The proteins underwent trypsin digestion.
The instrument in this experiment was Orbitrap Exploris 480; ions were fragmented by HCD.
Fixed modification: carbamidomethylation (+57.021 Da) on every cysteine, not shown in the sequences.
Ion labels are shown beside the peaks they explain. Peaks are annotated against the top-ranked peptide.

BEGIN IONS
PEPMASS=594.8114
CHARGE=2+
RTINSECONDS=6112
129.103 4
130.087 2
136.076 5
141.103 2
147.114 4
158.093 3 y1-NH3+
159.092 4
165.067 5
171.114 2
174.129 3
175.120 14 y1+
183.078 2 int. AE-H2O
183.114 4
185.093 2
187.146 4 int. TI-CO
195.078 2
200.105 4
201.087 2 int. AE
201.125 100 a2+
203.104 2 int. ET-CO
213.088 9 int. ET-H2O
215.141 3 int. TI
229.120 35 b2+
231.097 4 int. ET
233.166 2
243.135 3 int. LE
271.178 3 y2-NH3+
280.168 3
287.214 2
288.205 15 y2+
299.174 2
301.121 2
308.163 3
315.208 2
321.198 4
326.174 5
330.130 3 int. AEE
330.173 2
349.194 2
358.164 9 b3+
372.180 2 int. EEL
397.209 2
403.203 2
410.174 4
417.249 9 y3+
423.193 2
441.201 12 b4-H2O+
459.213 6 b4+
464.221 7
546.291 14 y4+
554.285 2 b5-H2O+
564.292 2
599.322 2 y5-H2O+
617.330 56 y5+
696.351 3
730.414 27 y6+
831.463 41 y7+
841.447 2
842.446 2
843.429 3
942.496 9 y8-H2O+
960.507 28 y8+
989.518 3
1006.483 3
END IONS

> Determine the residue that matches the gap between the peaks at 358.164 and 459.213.
Spacing 101.049 -> threonine (T), residue mass 101.048.

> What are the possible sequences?
- DLETIAEELR 99%